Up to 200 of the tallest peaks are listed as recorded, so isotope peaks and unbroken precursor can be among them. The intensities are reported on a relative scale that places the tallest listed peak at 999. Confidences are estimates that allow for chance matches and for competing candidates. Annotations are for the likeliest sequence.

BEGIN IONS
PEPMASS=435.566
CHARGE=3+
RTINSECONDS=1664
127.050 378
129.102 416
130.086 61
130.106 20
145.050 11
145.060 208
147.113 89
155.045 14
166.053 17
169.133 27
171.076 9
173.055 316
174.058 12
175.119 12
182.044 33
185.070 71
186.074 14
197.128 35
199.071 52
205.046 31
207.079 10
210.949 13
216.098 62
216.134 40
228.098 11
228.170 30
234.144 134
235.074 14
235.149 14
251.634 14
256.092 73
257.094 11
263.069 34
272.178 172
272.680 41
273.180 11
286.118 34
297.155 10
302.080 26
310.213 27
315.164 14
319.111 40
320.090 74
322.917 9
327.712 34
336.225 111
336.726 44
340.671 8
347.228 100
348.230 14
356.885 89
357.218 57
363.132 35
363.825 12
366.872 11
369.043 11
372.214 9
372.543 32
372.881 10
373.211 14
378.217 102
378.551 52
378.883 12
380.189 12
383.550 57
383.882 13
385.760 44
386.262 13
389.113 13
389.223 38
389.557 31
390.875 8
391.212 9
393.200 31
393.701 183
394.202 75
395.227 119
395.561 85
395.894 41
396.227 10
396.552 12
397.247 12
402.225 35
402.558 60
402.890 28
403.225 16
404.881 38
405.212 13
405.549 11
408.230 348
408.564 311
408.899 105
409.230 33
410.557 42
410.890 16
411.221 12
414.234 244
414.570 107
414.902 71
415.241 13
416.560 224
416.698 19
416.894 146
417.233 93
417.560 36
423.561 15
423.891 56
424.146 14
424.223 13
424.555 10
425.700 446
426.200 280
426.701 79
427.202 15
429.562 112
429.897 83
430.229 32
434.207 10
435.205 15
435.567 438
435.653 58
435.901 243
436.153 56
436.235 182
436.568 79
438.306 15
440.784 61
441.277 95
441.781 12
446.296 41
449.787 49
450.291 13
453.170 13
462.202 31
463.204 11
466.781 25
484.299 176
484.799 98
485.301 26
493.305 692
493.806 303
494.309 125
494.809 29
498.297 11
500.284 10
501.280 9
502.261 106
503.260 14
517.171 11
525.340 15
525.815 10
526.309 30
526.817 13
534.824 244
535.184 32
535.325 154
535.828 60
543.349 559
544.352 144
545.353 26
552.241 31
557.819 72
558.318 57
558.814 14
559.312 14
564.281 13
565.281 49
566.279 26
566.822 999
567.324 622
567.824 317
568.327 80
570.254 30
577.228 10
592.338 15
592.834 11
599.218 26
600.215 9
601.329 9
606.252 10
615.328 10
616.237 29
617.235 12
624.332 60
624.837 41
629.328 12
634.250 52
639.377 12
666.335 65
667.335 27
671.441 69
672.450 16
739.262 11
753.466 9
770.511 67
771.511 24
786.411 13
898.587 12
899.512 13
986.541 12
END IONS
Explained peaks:
147.113 y1
234.144 y2
347.228 y3
446.296 y4
543.349 y5
272.178 y5^2
671.441 y6
336.225 y6^2
770.511 y7
385.760 y7^2
449.787 y8^2
493.305 y9^2
566.822 y10^2
378.217 y10^3
624.332 y11^2
416.560 y11^3
173.055 b2
320.090 b3
535.184 b5
634.250 b6
129.102 y1-H2O
130.086 y1-NH3
216.134 y2-H2O
525.340 y5-H2O
327.712 y6-NH3^2
440.784 y8-H2O^2
441.277 y8-NH3^2
484.299 y9-H2O^2
534.824 y10-CH4SO^2
557.819 y10-H2O^2
592.338 y11-CH4SO^2
615.328 y11-H2O^2
155.045 b2-H2O
256.092 b3-CH4SO
302.080 b3-H2O
389.113 b4-H2O
517.171 b5-H2O
570.254 b6-CH4SO
616.237 b6-H2O
145.060 a2
606.252 a6
414.234 parent-CH4SO^3
429.562 parent-H2O^3
435.567 parent^3
169.133 internal PV-CO
197.128 internal PV
207.079 internal M[+15.9949]S-CO
216.098 internal SQ
228.170 internal VK
235.074 internal M[+15.9949]S
263.069 internal DM[+15.9949]
297.155 internal SQV-H2O
310.213 internal PVL
315.164 internal SQV
363.132 internal M[+15.9949]SQ
438.306 internal KPVL
462.202 internal M[+15.9949]SQV
130.106 y1-H2O iso1
174.058 b2 iso1
235.149 y2 iso1
257.094 b3-CH4SO iso1
272.680 y5^2 iso1
273.180 y5^2 iso2
336.726 y6^2 iso1
348.230 y3 iso1
378.551 y10^3 iso1
378.883 y10^3 iso2
386.262 y7^2 iso1
414.570 parent-CH4SO^3 iso1
414.902 parent-CH4SO^3 iso2
416.894 y11^3 iso1
429.897 parent-H2O^3 iso1
430.229 parent-H2O^3 iso2
435.901 parent^3 iso1
436.235 parent^3 iso2
436.568 parent^3 iso3
441.781 y8-NH3^2 iso1
450.291 y8^2 iso1
463.204 internal M[+15.9949]SQV iso1
484.799 y9-H2O^2 iso1
485.301 y9-H2O^2 iso2
493.806 y9^2 iso1
494.309 y9^2 iso2
494.809 y9^2 iso3
535.325 y10-CH4SO^2 iso1
535.828 y10-CH4SO^2 iso2
544.352 y5 iso1
545.353 y5 iso2
558.318 y10-H2O^2 iso1
567.324 y10^2 iso1
567.824 y10^2 iso2
568.327 y10^2 iso3
592.834 y11-CH4SO^2 iso1
617.235 b6-H2O iso1
624.837 y11^2 iso1
672.450 y6 iso1
771.511 y7 iso1
Leading candidate: GDM[+15.9949]SQVKPVLSK - high
Elemental formula: C55H97N15O19S
Share of listed intensity explained: 69%
Cleavages seen: 11 of 11
From protein: C-Jun-amino-terminal kinase-interacting protein 3 (MAPK8IP3, Q9UPT6)
Residues: 1309-1320
Order taken from the database: none

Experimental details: The sample was sourced from Homo sapiens. The method of fragmentation was HCD.